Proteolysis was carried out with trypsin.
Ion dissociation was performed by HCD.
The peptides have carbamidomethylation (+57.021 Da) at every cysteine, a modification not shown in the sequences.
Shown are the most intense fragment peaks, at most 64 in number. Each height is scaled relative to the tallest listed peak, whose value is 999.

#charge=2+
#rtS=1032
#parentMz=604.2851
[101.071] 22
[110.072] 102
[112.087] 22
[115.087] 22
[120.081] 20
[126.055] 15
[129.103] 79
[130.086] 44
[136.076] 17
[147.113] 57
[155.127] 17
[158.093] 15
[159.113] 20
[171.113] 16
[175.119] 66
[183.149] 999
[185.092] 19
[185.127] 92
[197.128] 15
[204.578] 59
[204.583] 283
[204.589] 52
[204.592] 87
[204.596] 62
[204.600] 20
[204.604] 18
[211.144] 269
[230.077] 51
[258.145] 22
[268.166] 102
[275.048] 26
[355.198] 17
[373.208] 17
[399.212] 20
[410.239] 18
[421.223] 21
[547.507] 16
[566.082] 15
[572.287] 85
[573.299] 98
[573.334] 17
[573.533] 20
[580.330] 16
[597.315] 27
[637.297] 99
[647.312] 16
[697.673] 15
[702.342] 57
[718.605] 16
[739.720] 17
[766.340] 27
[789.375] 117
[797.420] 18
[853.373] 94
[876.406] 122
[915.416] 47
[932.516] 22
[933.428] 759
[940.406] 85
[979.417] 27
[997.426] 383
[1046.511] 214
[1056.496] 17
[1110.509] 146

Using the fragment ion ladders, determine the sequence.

The precursor, m/z 604.2851 with charge state 2+, has neutral mass 1206.556 Da.

In the y series, reading runs from the C-terminus and begins at water plus a proton (19.018):
y1 175.119: +156.101 = R
y3 421.223: +246.104 = a mass that would fit M(+15.99) + V
y5 637.297: +216.074 = a mass that would fit D + T, or E + S
y6 766.340: +129.043 = E
y7 853.373: +87.033 = S
y8 940.406: +87.033 = S
y9 997.426: +57.020 = G
y10 1110.509: +113.083 = L/I
Taking the last y ion from MH+ leaves 97.05 = P

b series | from N-terminus | start H+ (1.007):
b2 211.144: +210.137 = a mass that would fit L/I + P
b3 268.166: +57.022 = G
b4 355.198: +87.032 = S

Partial sequence: PLGSSE(216.074 Da)(246.104 Da)R. L stands for leucine or isoleucine, which have the same mass.

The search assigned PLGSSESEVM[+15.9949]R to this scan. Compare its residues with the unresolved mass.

The gap of 216.074 is SE, calculated 216.075.
The gap of 246.104 is VM[+15.9949], calculated 246.104.
Calculated mass 1206.555 Da; observed 1206.556 Da.

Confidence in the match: confident
What each peak is: 175.119 (y_1 +R) | 421.223 (y_3 +VM[+15.9949]) | 637.297 (y_5 +SE) | 766.340 (y_6 +E) | 853.373 (y_7 +S) | 940.406 (y_8 +S) | 997.426 (y_9 +G) | 1110.509 (y_10 +L) | 211.144 (b_2 +PL) | 268.166 (b_3 +G) | 355.198 (b_4 +S) | 158.093 (y_1-NH3) | 573.299 (y_5-CH4SO) | 702.342 (y_6-CH4SO) | 789.375 (y_7-CH4SO) | 876.406 (y_8-CH4SO) | 933.428 (y_9-CH4SO) | 979.417 (y_9-H2O) | 1046.511 (y_10-CH4SO) | 183.149 (a_2) | 572.287 (parent-CH4SO 2+) | 171.113 (LG internal) | 258.145 (LGS internal) | 112.087 (imm. R-NH3)